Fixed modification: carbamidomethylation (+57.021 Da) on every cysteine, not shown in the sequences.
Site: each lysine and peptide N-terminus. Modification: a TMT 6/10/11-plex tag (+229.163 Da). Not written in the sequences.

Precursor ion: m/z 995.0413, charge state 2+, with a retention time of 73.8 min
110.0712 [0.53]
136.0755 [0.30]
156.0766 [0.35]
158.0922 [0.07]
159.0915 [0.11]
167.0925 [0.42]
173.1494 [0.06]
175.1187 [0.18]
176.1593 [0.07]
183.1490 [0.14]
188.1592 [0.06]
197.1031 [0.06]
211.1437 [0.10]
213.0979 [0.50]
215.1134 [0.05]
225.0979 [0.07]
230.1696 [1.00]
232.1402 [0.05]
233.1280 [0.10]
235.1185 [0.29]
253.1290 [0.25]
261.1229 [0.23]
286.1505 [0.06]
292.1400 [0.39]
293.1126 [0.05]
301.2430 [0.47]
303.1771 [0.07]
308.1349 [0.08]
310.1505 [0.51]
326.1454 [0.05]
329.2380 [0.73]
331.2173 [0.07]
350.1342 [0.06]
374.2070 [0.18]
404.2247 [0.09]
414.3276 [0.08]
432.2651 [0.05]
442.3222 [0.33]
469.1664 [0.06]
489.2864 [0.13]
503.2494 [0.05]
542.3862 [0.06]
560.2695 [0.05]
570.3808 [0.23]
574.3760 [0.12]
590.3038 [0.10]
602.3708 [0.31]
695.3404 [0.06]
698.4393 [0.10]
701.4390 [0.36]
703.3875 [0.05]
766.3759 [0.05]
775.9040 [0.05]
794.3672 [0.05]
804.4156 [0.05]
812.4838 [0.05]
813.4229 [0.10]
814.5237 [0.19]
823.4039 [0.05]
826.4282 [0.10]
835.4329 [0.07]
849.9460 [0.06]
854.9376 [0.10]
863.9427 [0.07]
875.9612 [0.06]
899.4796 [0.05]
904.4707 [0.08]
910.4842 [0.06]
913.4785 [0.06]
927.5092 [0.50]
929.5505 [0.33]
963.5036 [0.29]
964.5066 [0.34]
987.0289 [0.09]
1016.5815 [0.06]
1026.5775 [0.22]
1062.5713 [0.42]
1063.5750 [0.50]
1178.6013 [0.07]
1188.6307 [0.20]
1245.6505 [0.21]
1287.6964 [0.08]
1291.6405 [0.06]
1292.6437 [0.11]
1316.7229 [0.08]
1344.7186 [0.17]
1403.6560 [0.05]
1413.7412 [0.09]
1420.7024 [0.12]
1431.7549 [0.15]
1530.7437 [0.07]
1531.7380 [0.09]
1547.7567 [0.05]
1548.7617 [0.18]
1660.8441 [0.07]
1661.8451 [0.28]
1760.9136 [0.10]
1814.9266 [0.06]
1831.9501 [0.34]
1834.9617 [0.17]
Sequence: VIQQNDVPYIWTAGR
How sure: 0.99
Modified residues: only the fixed ones | Chemical formula: C88[13C]4H142N23[15N]O25 | Theoretical neutral mass: 1988.0683 Da | Precursor error: -0.1 ppm | Bonds covered: 13 of 14 | Protein's organism: Drosophila melanogaster | Order not fixed by the main ion series: P8-Y9
Fragment annotation: 230.1696: tag ion, 329.2380: b1, 1063.5750: y9 isotope, 927.5092: b6, 301.2430: a1, 1062.5713: y9, 964.5066: y8 isotope, 442.3222: b2, 136.0755: immonium Y, 963.5036: y8, 570.3808: b3, 1026.5775: b7, 175.1187: y1, 374.2070: int(PYI), 159.0915: immonium W, 590.3038: y5, 698.4393: b4, 1531.7380: y13-NH3 isotope, 404.2247: y4, 414.3276: a2, 303.1771: y3, 1530.7437: y13-NH3, 1660.8441: y14, 158.0922: y1-NH3, 542.3862: a3, 910.4842: b6-NH3, 286.1505: y3-NH3, 1291.6405: y11, 215.1134: y2-NH3, 232.1402: y2, 703.3875: y6, 1547.7567: y13, 812.4838: b5

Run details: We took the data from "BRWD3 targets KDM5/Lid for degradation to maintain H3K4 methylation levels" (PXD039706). Organism: Drosophila melanogaster. Sample details: material: embryos; time: 18-24 h after egg laying; extract: anti-HA immunoprecipitation; mixed conditions: BRWD3-HA IP and Oregon-R control IP, 3 replicates each. The protein sample was treated with trypsin for digestion. Instrument used: Orbitrap Fusion. Fragmentation used: HCD.